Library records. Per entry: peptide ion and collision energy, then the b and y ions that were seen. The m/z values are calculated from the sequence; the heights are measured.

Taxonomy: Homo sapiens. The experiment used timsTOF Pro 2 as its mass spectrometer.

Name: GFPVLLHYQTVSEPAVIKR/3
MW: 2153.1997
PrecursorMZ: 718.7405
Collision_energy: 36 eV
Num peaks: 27
302.150 23 b(3)
342.232 26 y(6)++
401.218 23 b(4)
416.298 13 y(3)
499.803 5 y(9)++
514.302 25 b(5)
515.366 35 y(4)
586.404 12 y(5)
627.386 13 b(6)
683.456 100 y(6)
695.888 28 y(12)++
764.418 25 y(13)++
764.445 6 b(7)
812.499 22 y(7)
820.960 15 y(14)++
877.502 45 y(15)++
899.531 44 y(8)
926.504 12 b(17)++
927.036 17 y(16)++
975.562 24 y(17)++
998.599 15 y(9)
1055.567 5 b(9)
1099.647 36 y(10)
1227.706 30 y(11)
1255.683 14 b(11)
1390.769 5 y(12)
1471.758 5 b(13)

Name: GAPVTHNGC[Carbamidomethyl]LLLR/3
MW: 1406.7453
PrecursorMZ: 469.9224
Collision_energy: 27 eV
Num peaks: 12
288.203 39 y(2)
401.287 80 y(3)
491.766 56 y(8)++
514.371 68 y(4)
542.290 32 y(9)++
591.824 100 y(10)++
640.351 26 y(11)++
674.402 13 y(5)
731.423 68 y(6)
845.466 82 y(7)
982.525 33 y(8)
1083.573 13 y(9)

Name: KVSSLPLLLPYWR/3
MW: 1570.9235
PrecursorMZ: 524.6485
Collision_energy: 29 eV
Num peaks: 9
515.319 100 b(5)
524.262 14 y(3)
529.313 39 y(8)++
621.314 55 y(4)
725.456 40 b(7)
734.398 31 y(5)
838.540 53 b(8)
847.482 32 y(6)
951.624 35 b(9)

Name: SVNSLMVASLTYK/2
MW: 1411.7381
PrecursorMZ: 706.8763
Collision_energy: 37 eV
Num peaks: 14
301.151 65 b(3)
310.176 36 y(2)
388.183 11 b(4)
411.224 22 y(3)
501.267 32 b(5)
524.308 89 y(4)
611.340 24 y(5)
632.307 11 b(6)
682.377 100 y(6)
781.445 38 y(7)
912.486 46 y(8)
1025.570 96 y(9)
1112.602 29 y(10)
1226.645 73 y(11)

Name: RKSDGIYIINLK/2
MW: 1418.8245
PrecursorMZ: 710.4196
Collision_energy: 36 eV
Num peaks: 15
260.197 95 y(2)
374.240 30 y(3)
487.262 45 b(4)
487.324 52 y(4)
544.284 10 b(5)
600.408 31 y(5)
657.368 42 b(6)
763.471 32 y(6)
820.431 100 b(7)
933.515 59 b(8)
933.577 35 y(8)
1046.599 47 b(9)
1048.604 20 y(9)
1160.642 11 b(10)
1273.726 10 b(11)

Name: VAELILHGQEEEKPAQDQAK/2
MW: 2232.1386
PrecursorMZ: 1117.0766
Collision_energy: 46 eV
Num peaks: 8
346.208 12 y(3)
461.235 51 y(4)
757.384 29 y(7)
776.466 100 b(7)
1014.521 13 y(9)
1090.589 79 b(10)
1272.607 30 y(11)
1594.746 26 y(14)

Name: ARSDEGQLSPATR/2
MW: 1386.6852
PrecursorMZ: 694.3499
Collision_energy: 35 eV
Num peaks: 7
430.204 87 b(4)
531.289 40 y(5)
559.247 100 b(5)
829.453 13 y(8)
958.495 30 y(9)
1112.533 12 b(11)
1160.554 13 y(11)

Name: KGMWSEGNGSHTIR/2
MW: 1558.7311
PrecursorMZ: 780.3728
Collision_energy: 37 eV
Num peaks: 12
389.251 72 y(3)
503.243 100 b(4)
613.342 68 y(5)
670.363 42 y(6)
719.318 37 b(6)
784.406 14 y(7)
841.427 34 y(8)
970.470 36 y(9)
1057.502 36 y(10)
1171.495 28 b(11)
1243.581 66 y(11)
1431.643 13 y(13)

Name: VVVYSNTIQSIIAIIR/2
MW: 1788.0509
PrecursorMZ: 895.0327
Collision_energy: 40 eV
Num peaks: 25
199.144 26 b(2)
288.203 94 y(2)
298.213 68 b(3)
401.287 79 y(3)
461.276 44 b(4)
472.324 57 y(4)
548.308 52 b(5)
585.408 93 y(5)
662.351 70 b(6)
698.492 69 y(6)
763.398 11 b(7)
785.524 59 y(7)
876.483 24 b(8)
913.583 100 y(8)
1004.541 20 b(9)
1026.667 66 y(9)
1091.573 60 b(10)
1127.715 32 y(10)
1204.657 19 b(11)
1241.758 46 y(11)
1317.741 21 b(12)
1328.790 55 y(12)
1388.778 30 b(13)
1491.853 18 y(13)
1590.921 25 y(14)

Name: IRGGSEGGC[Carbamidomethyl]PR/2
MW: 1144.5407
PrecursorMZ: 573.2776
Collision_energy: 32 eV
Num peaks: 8
489.224 31 y(4)
546.245 45 y(5)
600.310 31 b(6)
714.353 100 b(8)
762.320 87 y(7)
819.341 15 y(8)
874.384 34 b(9)
876.363 100 y(9)

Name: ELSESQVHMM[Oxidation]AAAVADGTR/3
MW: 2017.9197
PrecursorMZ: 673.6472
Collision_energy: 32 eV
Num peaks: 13
448.215 28 y(4)
459.209 22 b(4)
489.737 76 y(10)++
519.252 25 y(5)
546.241 23 b(5)
594.755 24 b(10)++
618.321 100 y(6)
623.787 38 y(12)++
673.321 59 y(13)++
689.358 11 y(7)
831.432 21 y(9)
845.388 24 y(16)++
888.904 65 y(17)++

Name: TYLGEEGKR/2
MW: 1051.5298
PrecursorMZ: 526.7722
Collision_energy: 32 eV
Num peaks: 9
175.119 21 y(1)
265.118 6 b(2)
303.214 17 y(2)
360.235 15 y(3)
489.278 48 y(4)
618.321 9 y(5)
675.342 100 y(6)
788.426 36 y(7)
951.489 7 y(8)